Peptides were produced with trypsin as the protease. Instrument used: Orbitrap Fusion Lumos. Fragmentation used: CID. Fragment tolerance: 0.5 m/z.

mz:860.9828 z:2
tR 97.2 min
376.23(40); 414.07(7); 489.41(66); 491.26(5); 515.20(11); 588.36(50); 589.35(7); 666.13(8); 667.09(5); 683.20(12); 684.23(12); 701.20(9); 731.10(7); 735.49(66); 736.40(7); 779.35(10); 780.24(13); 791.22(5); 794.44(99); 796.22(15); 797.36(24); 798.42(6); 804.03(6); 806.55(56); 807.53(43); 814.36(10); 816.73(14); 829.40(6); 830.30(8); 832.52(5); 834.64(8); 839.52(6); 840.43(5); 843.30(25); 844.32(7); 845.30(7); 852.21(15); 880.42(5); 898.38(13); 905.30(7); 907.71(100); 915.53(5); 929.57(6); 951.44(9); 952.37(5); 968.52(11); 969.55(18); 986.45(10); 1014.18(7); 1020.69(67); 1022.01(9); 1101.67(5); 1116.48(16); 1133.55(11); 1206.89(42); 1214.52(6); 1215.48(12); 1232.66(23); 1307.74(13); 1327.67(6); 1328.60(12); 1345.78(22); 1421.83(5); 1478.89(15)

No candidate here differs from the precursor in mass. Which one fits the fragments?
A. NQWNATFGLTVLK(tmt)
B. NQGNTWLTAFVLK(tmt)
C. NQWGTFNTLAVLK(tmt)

Candidate B. Match counts for b and y ions: 8 for A, 21 for B and 8 for C.

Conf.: 99%
Assignments: {"y(1)": 376.23, "y(2)": 489.41, "y(3)": 588.36, "y(4)": 735.49, "y(5)": 806.55, "y(6)": 907.71, "y(7)": 1020.69, "y(8)": 1206.89, "y(9)": 1307.74, "y(10)": 1421.83, "y(11)": 1478.89, "y(12)^2+": 804.03, "b(4)": 414.07, "b(5)": 515.20, "b(6)": 701.20, "b(7)": 814.36, "b(8)": 915.53, "b(9)": 986.45, "b(10)": 1133.55, "b(11)": 1232.66, "b(12)": 1345.78, "y(11)-H2O^2+": 731.10, "b(6)-NH3": 684.23, "b(7)-NH3": 797.36, "b(8)-NH3": 898.38, "b(9)-H2O": 968.52, "b(9)-NH3": 969.55, "b(10)-NH3": 1116.48, "b(11)-H2O": 1214.52, "b(12)-H2O": 1327.67, "b(12)-NH3": 1328.60, "p-H2O^2+": 852.21, "y(3) iso1": 589.35, "y(4) iso1": 736.40, "b(7)-NH3 iso1": 798.42}